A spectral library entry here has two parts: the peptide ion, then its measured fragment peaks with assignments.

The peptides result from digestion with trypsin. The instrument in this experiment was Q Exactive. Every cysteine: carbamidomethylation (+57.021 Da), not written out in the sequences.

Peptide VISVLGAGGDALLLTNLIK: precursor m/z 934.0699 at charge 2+
120.081   7.3
129.102   3.5 [y1-H2O]
130.087   4.6 [y1-NH3]
147.113   8.6 [y1]
159.113   19.9 [int. SV-CO]
171.114   5.5 [int. LG]
173.129   9.3 [int. IS-CO]
183.113   6.0 [int. IS-H2O]
185.129   3.8 [int. AL]
185.165   67.7 [a2]
187.108   16.7 [int. SV]
201.124   10.1 [int. IS]
213.160   61.1 [b2]
216.098   10.5 [int. TN]
227.175   4.0 [int. LL]
228.136   4.8 [int. NL]
242.151   4.1 [int. LGA]
260.197   5.3 [y2]
267.209   2.9
270.180   4.9 [int. VLG]
281.223   3.2
282.182   100.0 [b3-H2O]
300.192   62.5 [b3]
301.116   6.0 [int. AGGD]
311.172   8.8 [int. LTN-H2O]
329.183   14.9 [int. LTN]
339.204   11.9
341.218   11.0 [int. NLI]
353.254   7.7
357.213   3.0 [int. SVLG]
371.265   4.5 [a4]
381.252   35.2 [b4-H2O]
395.266   3.7
399.263   7.4 [b4]
410.243   15.3
414.198   6.8
424.254   2.9
440.210   3.2
442.266   10.2 [int. LLTN]
442.686   4.1
487.325   11.0 [y4]
514.265   4.2
524.249   3.1
527.283   4.6
542.256   12.7
555.351   5.7
588.376   25.3 [y5]
627.350   4.4
655.342   10.8
701.461   17.2 [y6]
750.415   2.9
768.422   5.2
814.538   17.3 [y7]
927.614   3.9 [y8]
998.659   6.0 [y9]
1096.592   3.9
1113.691   4.6 [y10]
1170.687   6.5
1227.733   33.1 [y12]
1298.776   4.9 [y13]
1355.790   41.4 [y14]
1357.778   4.9
1469.884   5.1
1566.685   3.8
Reliability: confident, 99%

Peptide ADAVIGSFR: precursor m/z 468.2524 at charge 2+
114.838   3.5
115.087   5.7
120.081   37.9 [Imm-F]
121.318   3.7
129.102   5.0
136.076   7.0
136.783   3.5
141.066   12.4
143.118   19.3 [int. AV-CO]
159.076   15.9 [a2]
171.112   3.9 [int. AV]
175.119   22.9 [y1]
187.072   53.0 [b2]
212.103   4.8
230.113   4.5 [a3]
258.109   60.8 [b3]
274.971   7.4
305.161   4.5 [y2-NH3]
311.169   7.6
329.183   6.0
359.207   4.7
419.738   5.3
442.705   18.0
449.214   5.3 [y4-NH3]
466.241   64.0 [y4]
579.328   100.0 [y5]
678.394   22.2 [y6]
728.715   7.7
749.430   11.6 [y7]
Reliability: confident, 99%

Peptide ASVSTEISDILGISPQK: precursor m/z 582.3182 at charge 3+
101.070   6.5 [Imm-Q]
102.055   18.8 [Imm-E]
104.053   19.4
110.072   31.1
115.086   7.6
120.081   94.7
129.103   50.1 [y1-H2O]
130.065   7.3
130.087   25.0 [y1-NH3]
136.075   35.5
143.119   46.3
147.114   38.3 [y1]
159.077   6.3 [b2]
159.092   6.9
171.078   7.7
171.113   9.0
175.120   11.6
183.113   11.4
183.149   8.3
185.164   8.2
198.125   5.3
201.124   47.0
214.564   7.2
215.140   9.5
226.118   27.9
229.119   6.8
231.098   10.9
234.583   5.9
240.134   6.9 [b3-H2O]
244.165   14.5
246.157   6.5
258.145   15.1 [b3]
260.195   6.5
275.170   8.5 [y2]
300.120   11.4
372.225   100.0 [y3]
389.847   7.4
443.165   10.4
459.255   40.9 [y4]
575.268   7.0 [b6]
629.363   66.2 [y6]
742.451   14.8 [y7]
830.446   8.5
1047.589   8.7
1155.288   9.6
1322.848   10.8
1378.622   11.3
Reliability: confident, 99%

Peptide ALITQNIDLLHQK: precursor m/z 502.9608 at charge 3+
101.070   21.3 [Imm-Q]
110.072   35.2 [Imm-H]
120.081   12.0
128.107   5.4
129.066   4.3
142.123   6.4
147.113   6.8 [y1]
155.093   6.9
157.134   100.0 [a2]
159.113   6.6
173.129   68.9
175.119   7.3
185.129   29.4 [b2]
187.144   11.5
195.077   8.8
197.129   4.2
199.181   8.2
200.140   7.0
201.124   17.9
212.104   4.1
213.088   3.5
215.114   4.4
215.139   7.3
228.135   4.6
229.119   6.4
230.114   28.8
237.156   27.3
239.151   5.0
243.109   5.5
249.097   4.5
251.151   5.5
257.162   11.2 [y2-H2O]
257.198   19.0
258.142   11.4 [y2-NH3]
266.126   21.2
270.145   9.8
275.173   11.6 [y2]
314.181   4.2
317.176   8.9
331.209   4.4
343.165   5.2 [int. NID]
344.158   9.9 [int. TQN]
364.236   5.0 [int. LLH]
373.187   5.7
412.231   43.3 [y3]
430.277   8.3
456.243   6.2
479.262   4.7 [int. DLLH]
525.316   15.6 [y4]
607.319   3.3
616.357   15.5
621.282   9.4
638.407   10.1 [y5]
660.349   18.8
706.384   6.6
745.432   12.3
753.423   28.1 [y6]
773.429   7.2
802.458   17.3
803.462   43.0
866.508   13.1 [y7]
963.523   3.4 [y8-NH3]
980.556   20.3 [y8]
1091.598   8.8 [y9-NH3]
Reliability: confident, 99%